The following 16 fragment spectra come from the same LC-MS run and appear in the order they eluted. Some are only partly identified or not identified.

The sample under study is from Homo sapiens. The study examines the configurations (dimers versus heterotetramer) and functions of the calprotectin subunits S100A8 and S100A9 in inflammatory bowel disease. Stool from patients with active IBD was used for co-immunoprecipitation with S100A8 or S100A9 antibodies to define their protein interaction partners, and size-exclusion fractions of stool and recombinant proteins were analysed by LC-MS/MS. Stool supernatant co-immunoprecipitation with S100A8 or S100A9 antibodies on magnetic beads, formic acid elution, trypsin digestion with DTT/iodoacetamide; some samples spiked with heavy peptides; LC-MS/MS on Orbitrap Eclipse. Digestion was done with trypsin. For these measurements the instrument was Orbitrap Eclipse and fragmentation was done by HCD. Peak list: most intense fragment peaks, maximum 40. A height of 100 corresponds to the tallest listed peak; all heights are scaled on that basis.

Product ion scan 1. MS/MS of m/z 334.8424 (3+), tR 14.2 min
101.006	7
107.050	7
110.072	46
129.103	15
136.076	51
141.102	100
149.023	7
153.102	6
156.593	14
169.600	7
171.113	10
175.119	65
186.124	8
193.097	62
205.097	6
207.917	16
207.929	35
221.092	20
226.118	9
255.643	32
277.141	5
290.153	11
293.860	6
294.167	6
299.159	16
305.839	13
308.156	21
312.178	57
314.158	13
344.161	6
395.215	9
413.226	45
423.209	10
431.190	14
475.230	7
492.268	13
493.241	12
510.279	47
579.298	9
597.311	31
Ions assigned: imm(H) (110.072); imm(Y) (136.076); y2++ (156.593); y1 (175.119); b1 (186.124); int GY-CO (193.097); int GY (221.092); b2-NH3 (226.118); y4++ (255.643); y5-H2O++ (290.153); y2-H2O (294.167); y5++ (299.159); y2 (312.178); y3-H2O (395.215); y3 (413.226); b4-H2O (475.230); y4-H2O (492.268); b4 (493.241); y4 (510.279); y5-H2O (579.298); y5 (597.311)
Suggested sequence: [+57.0215]-KGYSPTHR
Reliability: 60%
Competing matches: K[+57.0215]GYSPTHR (confidence 10%)

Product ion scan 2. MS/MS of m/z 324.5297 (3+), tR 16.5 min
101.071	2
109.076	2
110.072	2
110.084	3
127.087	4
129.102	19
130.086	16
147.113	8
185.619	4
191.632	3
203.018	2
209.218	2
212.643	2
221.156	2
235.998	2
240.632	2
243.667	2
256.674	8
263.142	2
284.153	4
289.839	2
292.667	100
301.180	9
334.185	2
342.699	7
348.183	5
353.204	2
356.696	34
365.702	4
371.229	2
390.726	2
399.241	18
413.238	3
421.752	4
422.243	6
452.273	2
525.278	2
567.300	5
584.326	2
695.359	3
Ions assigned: imm(Q) (101.071); y1-H2O (129.102); y1-NH3 (130.086); y1 (147.113); b2++ (185.619); b4-NH3++ (284.153); b4++ (292.667); b5-NH3++ (348.183); b2-NH3 (353.204); b5++ (356.696); y3-NH3 (371.229); b6++ (413.238); b3-NH3 (452.273); b4-NH3 (567.300); b4 (584.326); b5-NH3 (695.359)
Suggested sequence: [+57.0215]-RRVDQLK
Reliability: 75%

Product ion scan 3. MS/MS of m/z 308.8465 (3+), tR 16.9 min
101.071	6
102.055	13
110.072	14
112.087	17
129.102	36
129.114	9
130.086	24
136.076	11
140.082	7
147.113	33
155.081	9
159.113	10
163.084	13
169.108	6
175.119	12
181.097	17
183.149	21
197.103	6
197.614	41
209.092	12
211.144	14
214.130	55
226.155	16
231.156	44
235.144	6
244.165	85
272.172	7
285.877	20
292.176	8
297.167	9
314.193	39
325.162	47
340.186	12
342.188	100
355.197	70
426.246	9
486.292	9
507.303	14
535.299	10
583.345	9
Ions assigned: imm(Q) (101.071); imm(E) (102.055); imm(R-NH3) (112.087); y1-H2O (129.102); a1 (129.114); y1-NH3 (130.086); y1 (147.113); b3-NH3++ (163.084); int PL-CO (183.149); b2-NH3 (197.103); int PL (211.144); b2 (214.130); y2-H2O (226.155); y2 (244.165); y5++ (292.176); a3 (314.193); b3-NH3 (325.162); int PLE (340.186); b3 (342.188); y3-H2O (355.197); y4 (486.292); b5-NH3 (535.299); y5 (583.345)
Suggested sequence: RGQPLEPK
Reliability: 99%
Modified residues: none
Explained intensity: 72%
Residues the ladder does not order: R1-G2, L5-E6

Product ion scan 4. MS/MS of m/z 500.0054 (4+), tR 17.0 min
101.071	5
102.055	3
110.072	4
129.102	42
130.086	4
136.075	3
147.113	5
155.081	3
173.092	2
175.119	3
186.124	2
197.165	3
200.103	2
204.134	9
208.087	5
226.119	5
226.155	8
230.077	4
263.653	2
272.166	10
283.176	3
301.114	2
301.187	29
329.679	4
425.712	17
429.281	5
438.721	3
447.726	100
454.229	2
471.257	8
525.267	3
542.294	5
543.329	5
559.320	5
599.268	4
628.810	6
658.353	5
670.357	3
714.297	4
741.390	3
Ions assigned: imm(Q) (101.071); imm(E) (102.055); y1-H2O (129.102); y1-NH3 (130.086); y1 (147.113); y2-H2O (186.124); y2 (204.134); y5-NH3++ (263.653); y5++ (272.166); y3-H2O (283.176); int NDA (301.114); y3 (301.187); y6++ (329.679); y4 (429.281); b4-NH3 (454.229); b4 (471.257); b5-NH3 (525.267); b5 (542.294); y5 (543.329); int PKEED (599.268); y11++ (628.810); y6 (658.353); b6 (670.357); int PKEEDN[+0.9840] (714.297); b7 (741.390)
Suggested sequence: KLNDAQAPKEEDN[+0.9840]NKPGK
Reliability: 95%
Modified residues: deamidation on N13
Explained intensity: 51%
Source protein: Immunoglobulin G-binding protein A (spa, P38507)
Location: 319-336
Residues the ladder does not order: K1-D4, P8-D12

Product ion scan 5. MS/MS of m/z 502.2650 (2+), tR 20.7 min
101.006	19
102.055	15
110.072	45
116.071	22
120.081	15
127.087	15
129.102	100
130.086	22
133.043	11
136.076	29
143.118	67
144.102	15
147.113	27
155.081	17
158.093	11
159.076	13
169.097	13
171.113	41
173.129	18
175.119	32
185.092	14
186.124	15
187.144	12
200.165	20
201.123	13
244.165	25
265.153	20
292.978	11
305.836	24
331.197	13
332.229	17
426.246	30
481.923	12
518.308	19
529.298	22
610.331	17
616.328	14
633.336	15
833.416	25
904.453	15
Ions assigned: imm(E) (102.055); y1-H2O (129.102); y1-NH3 (130.086); a2 (143.118); y1 (147.113); b2 (171.113); y2 (332.229); y3 (518.308); y4 (633.336); y6 (833.416); y7 (904.453)
Suggested sequence: VAAEDWK[+57.0215]K
Reliability: 90%
Modified residues: carbamidomethylation on K7
Explained intensity: 40%
Residues the ladder does not order: A3-E4

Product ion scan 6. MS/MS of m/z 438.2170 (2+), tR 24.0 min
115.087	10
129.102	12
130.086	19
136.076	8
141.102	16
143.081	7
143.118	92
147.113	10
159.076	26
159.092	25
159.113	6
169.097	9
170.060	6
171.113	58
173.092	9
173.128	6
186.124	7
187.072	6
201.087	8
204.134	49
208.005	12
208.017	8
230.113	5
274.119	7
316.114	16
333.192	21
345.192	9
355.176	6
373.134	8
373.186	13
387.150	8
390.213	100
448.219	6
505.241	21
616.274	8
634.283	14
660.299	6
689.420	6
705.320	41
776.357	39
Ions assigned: int AA-CO (115.087); y1-H2O (129.102); y1-NH3 (130.086); int AA (143.081); a2 (143.118); y1 (147.113); imm(W) (159.092); b2 (171.113); int AE-CO (173.092); int AE (201.087); y2 (333.192); int AED[+57.0215] (373.134); y3 (505.241); y4-H2O (616.274); y4 (634.283); y5 (705.320); y6 (776.357)
Suggested sequence: VAAED[+57.0215]WK
Reliability: 40%
Competing matches: VAAE[+57.0215]DWK (confidence 20%); VAAEDWK[+57.0215] (confidence 5%)

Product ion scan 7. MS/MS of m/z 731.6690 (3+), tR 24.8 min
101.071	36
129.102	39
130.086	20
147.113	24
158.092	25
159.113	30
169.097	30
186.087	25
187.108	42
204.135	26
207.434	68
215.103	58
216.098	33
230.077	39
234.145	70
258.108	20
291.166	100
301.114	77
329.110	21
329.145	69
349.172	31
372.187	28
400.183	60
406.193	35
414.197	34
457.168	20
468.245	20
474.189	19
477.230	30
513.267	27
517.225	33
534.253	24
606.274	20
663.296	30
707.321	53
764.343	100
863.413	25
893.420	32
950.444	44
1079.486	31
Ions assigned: imm(Q) (101.071); y1-H2O (129.102); y1-NH3 (130.086); y1 (147.113); int NA-CO (158.092); int NA (186.087); a2 (187.108); b2 (215.103); int QS (216.098); int DN (230.077); y2 (234.145); int QE (258.108); int QD[+57.0215] (301.114); b3 (329.145); a4 (372.187); b4 (400.183); y3 (406.193); int DNAL (414.197); b5 (513.267); y4-NH3 (517.225); y4 (534.253); y5 (663.296); y6 (764.343); y7 (863.413); y8 (950.444); y9 (1079.486)
Suggested sequence: VDNALQSGNSQESVTEQD[+57.0215]SK
Reliability: 65%
Competing matches: VDNALQSGNSQESVTE[+57.0215]QDSK (confidence 5%)

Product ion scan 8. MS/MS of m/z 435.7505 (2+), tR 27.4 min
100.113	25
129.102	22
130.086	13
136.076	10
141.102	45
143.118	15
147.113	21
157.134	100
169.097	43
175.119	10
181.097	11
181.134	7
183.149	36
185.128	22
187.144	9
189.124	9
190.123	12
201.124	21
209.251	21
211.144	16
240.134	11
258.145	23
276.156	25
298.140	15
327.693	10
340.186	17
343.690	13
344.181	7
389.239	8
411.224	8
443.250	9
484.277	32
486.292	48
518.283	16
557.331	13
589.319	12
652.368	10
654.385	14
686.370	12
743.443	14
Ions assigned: y1-H2O (129.102); y1-NH3 (130.086); y1 (147.113); a2 (157.134); b2 (185.128); y2-H2O (258.145); y2 (276.156); int P[+15.9949]SP (298.140); int PIE (340.186); y6++ (343.690); y3 (389.239); int LP[+15.9949]SP (411.224); y4 (486.292); y6 (686.370)
Suggested sequence: ALP[+15.9949]SPIEK
Reliability: 45%
Competing matches: ALPSP[+15.9949]IEK (confidence 10%)

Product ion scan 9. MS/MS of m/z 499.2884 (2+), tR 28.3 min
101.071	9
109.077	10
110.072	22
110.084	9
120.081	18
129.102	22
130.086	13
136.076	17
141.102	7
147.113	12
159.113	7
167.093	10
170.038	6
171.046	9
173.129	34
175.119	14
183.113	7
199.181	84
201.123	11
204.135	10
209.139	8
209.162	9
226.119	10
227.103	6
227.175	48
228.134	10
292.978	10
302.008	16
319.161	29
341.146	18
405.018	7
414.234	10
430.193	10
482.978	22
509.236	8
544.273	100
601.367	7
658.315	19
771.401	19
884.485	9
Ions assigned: imm(Q) (101.071); y1-H2O (129.102); y1-NH3 (130.086); y1 (147.113); a2 (199.181); b2-H2O (209.162); int PQ (226.119); b2 (227.175); int LN (228.134); y2 (319.161); y3-NH3 (430.193); y4 (544.273); y5 (658.315); y6 (771.401); y7 (884.485)
Suggested sequence: ILLNPQD[+57.0215]K
Reliability: 75%

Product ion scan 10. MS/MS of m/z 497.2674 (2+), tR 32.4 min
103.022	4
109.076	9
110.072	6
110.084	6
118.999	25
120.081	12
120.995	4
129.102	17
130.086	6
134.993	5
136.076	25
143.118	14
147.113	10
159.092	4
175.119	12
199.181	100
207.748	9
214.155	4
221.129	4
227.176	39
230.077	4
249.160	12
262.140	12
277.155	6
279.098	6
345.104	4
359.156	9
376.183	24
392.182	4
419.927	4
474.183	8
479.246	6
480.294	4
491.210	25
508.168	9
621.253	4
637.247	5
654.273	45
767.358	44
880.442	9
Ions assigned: y1-H2O (129.102); y1-NH3 (130.086); imm(Y) (136.076); y1 (147.113); a2 (199.181); b2 (227.176); int DN (230.077); int IY-CO (249.160); y2 (262.140); int IY (277.155); int YD (279.098); int DNN[+0.9840] (345.104); y3-NH3 (359.156); y3 (376.183); int IYD (392.182); y4-NH3 (474.183); y4 (491.210); int YDNN[+0.9840] (508.168); y5-NH3 (637.247); y5 (654.273); y6 (767.358); y7 (880.442)
Suggested sequence: LLIYDNN[+0.9840]K
Reliability: 99%
Modified residues: deamidation on N7
Explained intensity: 76%
Source protein: Immunoglobulin lambda variable 1-51 (IGLV1-51, P01701)
Location: 66-73
Residues the ladder does not order: none

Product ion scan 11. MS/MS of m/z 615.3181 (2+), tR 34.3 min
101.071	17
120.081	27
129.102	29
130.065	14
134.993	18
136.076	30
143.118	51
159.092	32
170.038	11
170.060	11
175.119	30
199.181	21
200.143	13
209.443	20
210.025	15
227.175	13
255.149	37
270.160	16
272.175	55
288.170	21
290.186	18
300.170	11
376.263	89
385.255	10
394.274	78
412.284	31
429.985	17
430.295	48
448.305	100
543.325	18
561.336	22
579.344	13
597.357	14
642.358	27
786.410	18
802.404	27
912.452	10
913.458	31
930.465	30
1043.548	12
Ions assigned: no ion series assigned
Suggested sequence: none found

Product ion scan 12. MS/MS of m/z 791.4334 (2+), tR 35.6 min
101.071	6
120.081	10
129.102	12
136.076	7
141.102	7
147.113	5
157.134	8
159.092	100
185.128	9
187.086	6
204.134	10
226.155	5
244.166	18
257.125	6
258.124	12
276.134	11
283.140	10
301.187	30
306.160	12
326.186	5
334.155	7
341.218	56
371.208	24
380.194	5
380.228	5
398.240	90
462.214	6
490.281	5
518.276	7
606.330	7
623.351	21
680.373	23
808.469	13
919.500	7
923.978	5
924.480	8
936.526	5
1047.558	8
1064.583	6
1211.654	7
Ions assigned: imm(Q) (101.071); imm(F) (120.081); y1-H2O (129.102); y1 (147.113); a2 (157.134); imm(W) (159.092); b2 (185.128); y2-H2O (226.155); y2 (244.166); int QQ (257.125); int AW (258.124); int FQ (276.134); int PGQ (283.140); int WF-CO (306.160); int WF (334.155); y3 (341.218); b3 (371.208); int PGQP (380.194); int WFQ (462.214); a4 (490.281); b4 (518.276); y10++ (606.330); y6 (623.351); y7 (808.469); y8-NH3 (919.500); y8 (936.526); y9-NH3 (1047.558); y9 (1064.583); y10 (1211.654)
Suggested sequence: LAWFQQK[+57.0215]PGQPPK
Reliability: 60%

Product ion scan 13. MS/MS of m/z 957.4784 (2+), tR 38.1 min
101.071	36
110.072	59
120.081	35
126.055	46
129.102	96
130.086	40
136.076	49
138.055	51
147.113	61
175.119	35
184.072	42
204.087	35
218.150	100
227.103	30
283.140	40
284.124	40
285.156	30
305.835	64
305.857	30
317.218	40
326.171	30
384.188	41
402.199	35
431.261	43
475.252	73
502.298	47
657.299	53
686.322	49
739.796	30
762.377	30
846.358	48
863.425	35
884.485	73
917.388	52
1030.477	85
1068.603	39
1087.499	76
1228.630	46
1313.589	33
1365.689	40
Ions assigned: imm(H) (110.072); imm(F) (120.081); y1-H2O (129.102); y1-NH3 (130.086); y1 (147.113); b2-H2O (184.072); y2 (218.150); int PE (227.103); b3-H2O (283.140); int GPE (284.124); int VAN (285.156); y3 (317.218); int PEV (326.171); b4-H2O (384.188); b4 (402.199); y4 (431.261); y5 (502.298); b12++ (657.299); b6 (686.322); b7 (846.358); y9 (884.485); b8 (917.388); b9 (1030.477); y11 (1068.603); b10 (1087.499); y12 (1228.630); b12 (1313.589); y13 (1365.689)
Suggested sequence: [+57.0215]-GSVTFHC[+57.0215]ALGPEVANVAK
Reliability: 70%

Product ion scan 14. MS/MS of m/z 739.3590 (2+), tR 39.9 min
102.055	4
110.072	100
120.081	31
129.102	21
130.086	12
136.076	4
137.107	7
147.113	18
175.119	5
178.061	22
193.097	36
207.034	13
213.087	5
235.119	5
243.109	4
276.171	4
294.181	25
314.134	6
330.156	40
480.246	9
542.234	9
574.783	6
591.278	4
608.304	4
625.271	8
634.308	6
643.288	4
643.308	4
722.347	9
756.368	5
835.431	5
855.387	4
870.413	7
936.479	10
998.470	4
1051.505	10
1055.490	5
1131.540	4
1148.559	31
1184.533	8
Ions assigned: no ion series assigned
Suggested sequence: unidentified

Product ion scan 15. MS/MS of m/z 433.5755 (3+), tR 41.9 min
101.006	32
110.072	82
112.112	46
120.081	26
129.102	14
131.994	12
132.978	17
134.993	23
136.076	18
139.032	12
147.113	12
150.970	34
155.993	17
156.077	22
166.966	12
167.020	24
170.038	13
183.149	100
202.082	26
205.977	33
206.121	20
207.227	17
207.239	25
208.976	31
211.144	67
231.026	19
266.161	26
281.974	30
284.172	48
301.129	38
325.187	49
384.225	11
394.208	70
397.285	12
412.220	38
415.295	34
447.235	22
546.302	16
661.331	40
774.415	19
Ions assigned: imm(H) (110.072); y1-H2O (129.102); imm(Y) (136.076); y1 (147.113); a2 (183.149); int NS (202.082); b2 (211.144); y2-H2O (266.161); y2 (284.172); int YH (301.129); b3 (325.187); a4 (384.225); b4-H2O (394.208); b4 (412.220); y3 (447.235); y4 (546.302); y5 (661.331); y6 (774.415)
Suggested sequence: [+26.0157]-ALNSIIDVYHK
Reliability: 90%
Modified residues: an acetaldehyde adduct on the N-terminus
Explained intensity: 58%
Source protein: Protein S100-A8 (S100A8, P05109)
Location: 8-18
Residues the ladder does not order: A1-L2

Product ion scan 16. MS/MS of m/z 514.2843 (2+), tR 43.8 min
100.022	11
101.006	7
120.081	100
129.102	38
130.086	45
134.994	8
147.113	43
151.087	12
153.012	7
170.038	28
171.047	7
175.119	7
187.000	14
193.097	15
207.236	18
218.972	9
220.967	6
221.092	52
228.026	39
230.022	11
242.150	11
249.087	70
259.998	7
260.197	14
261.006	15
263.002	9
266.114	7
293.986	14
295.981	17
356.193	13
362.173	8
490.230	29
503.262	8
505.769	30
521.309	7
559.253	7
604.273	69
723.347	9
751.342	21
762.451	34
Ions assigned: imm(F) (120.081); y1-H2O (129.102); y1-NH3 (130.086); y1 (147.113); int LQ (242.150); b2-NH3 (249.087); y2 (260.197); b2 (266.114); int LQN (356.193); b3-NH3 (362.173); b4-NH3 (490.230); int LQNF (503.262); parent-NH3++ (505.769); y4 (521.309); b5-NH3 (604.273); b6-NH3 (751.342); y6 (762.451)
Suggested sequence: KDLQNFLK and a sodium ion in place of a proton (+21.982 Da), position not fixed by the fragments
Reliability: 90%
Source protein: Protein S100-A9 (S100A9, P06702)
Location: 43-50